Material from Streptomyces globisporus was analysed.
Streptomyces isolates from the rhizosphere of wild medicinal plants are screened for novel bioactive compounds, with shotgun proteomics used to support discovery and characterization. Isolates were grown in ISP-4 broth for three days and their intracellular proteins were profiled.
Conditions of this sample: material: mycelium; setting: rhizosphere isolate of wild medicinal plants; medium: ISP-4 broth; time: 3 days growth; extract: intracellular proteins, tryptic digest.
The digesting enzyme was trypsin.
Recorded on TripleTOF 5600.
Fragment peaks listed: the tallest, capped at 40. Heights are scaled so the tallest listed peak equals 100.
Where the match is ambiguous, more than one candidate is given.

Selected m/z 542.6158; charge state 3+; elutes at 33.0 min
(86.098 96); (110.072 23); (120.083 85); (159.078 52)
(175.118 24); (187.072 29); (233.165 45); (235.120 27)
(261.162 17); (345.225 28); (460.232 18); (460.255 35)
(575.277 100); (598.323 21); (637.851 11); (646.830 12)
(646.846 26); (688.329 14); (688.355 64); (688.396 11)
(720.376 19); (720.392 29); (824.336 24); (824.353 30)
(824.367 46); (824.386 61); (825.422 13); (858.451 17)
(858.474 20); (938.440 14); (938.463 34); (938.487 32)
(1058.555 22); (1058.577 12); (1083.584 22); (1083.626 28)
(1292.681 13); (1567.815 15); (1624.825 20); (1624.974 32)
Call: DAFPHTVGLLDDAVR
Estimated confidence: 99%
Theoretical neutral mass: 1624.8209 Da; Intensity explained: 59%; Bonds covered: 10 of 14; Observed mass: 1624.826 Da; Order taken from the database: D1-A2, T6-V7, G8-L9, A13-V14
Annotated peaks: y(1) +R at 175.118; y(3) +AV at 345.225; y(4) +D at 460.255; y(5) +D at 575.277; y(6) +L at 688.355; y(8) +GL at 858.474; y(10) +TV at 1058.577; y(11)^2 +H at 598.323; y(12) +P at 1292.681; y(12)^2 at 646.846; y(13)^2 +F at 720.392; b(2) +DA at 187.072; b(9) at 938.463; y(12)-H2O^2 at 637.851; a(2) at 159.078; int PH at 235.120; imm. L/I at 86.098; imm. H at 110.072; imm. F at 120.083